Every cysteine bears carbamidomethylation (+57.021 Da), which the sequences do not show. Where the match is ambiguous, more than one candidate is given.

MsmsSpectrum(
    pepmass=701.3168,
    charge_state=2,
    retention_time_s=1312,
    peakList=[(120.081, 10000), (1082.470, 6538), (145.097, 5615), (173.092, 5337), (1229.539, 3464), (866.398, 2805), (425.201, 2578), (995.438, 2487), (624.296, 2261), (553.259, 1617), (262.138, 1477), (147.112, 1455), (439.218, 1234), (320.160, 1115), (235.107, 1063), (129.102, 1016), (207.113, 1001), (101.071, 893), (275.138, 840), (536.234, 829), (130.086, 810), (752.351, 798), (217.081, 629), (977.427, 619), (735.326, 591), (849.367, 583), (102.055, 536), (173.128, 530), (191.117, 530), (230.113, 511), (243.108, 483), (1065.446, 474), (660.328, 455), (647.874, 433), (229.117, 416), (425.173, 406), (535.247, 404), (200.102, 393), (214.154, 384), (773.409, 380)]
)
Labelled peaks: none
Best candidate: unknown

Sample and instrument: Species: Actinia fragacea. Protein cleavage by trypsin. Instrument for these spectra: Q Exactive HF.